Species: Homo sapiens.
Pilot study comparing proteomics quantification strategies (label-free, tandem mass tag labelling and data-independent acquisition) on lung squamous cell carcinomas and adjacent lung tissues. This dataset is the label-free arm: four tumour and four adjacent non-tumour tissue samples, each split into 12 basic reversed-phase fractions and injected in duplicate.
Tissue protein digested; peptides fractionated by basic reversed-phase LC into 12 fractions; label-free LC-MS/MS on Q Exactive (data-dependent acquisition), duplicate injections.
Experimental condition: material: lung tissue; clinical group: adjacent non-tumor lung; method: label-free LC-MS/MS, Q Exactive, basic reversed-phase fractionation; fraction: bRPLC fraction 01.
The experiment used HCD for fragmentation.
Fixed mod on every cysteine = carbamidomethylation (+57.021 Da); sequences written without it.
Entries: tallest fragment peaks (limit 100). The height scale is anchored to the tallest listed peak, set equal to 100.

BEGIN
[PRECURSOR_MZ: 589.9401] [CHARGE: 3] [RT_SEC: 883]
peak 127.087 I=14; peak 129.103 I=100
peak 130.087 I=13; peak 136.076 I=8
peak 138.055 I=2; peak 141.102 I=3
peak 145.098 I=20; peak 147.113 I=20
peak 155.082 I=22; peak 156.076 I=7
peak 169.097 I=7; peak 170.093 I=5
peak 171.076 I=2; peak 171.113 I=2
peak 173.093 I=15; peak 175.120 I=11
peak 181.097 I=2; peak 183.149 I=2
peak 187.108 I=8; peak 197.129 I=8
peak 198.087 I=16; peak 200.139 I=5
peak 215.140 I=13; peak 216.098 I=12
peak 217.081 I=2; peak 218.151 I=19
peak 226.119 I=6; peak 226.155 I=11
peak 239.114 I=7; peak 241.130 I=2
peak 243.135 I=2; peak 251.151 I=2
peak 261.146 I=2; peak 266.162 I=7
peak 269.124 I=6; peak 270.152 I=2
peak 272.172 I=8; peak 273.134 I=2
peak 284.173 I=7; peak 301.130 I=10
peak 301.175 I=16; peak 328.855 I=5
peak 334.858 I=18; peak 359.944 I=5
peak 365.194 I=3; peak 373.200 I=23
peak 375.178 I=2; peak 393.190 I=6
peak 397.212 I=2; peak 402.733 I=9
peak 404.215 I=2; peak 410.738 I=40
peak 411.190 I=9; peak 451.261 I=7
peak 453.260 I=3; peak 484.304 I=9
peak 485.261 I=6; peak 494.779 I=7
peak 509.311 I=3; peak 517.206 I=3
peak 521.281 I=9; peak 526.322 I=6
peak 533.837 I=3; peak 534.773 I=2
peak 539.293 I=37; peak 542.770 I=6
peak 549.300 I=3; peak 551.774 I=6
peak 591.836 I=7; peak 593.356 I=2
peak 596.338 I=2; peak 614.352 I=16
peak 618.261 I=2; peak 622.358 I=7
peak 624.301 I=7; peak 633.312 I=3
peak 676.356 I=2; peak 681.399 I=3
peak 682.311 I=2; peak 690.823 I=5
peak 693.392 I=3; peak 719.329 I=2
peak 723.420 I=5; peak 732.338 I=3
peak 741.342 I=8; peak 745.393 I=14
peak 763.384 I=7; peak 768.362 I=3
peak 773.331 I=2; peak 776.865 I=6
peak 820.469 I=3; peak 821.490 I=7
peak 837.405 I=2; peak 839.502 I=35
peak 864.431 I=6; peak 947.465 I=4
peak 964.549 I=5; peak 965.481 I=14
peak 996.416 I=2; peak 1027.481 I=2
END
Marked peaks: 129.103: y1-H2O, 130.087: y1-NH3, 136.076: immonium Y, 147.113: y1, 198.087: b2-H2O, 216.098: b2, 261.146: y5-H2O²⁺, 266.162: y2-H2O, 269.124: b3-H2O, 270.152: y5²⁺, 284.173: y2, 393.190: HPGT internal, 517.206: TDYH internal, 521.281: y5-H2O, 539.293: y5, 542.770: y10-H2O²⁺, 551.774: y10²⁺, 624.301: y11-H2O²⁺, 633.312: y11²⁺, 676.356: y6, 682.311: y12-NH3²⁺, 690.823: y12²⁺, 732.338: y13-H2O²⁺, 741.342: y13²⁺, 763.384: y7, 776.865: y14²⁺, 864.431: y8, 947.465: y9-H2O, 965.481: y9
Proposed peptide: [Carbamyl]-ATATDYHTTSHPGTHK - confident, 99%
PTMs: carbamylation on the N-terminus; Molecular formula: C74H110N24O27; Precursor mass error: +0.7 ppm; Share of listed intensity explained: 38%; Cleavages seen: 12 of 15; Protein match: Band 3 anion transport protein (SLC4A1, P02730); Residues: 41-56; Species: Homo sapiens; Measured neutral mass: 1766.798 Da; Stretches of unproven order: A1-T2, P12-T14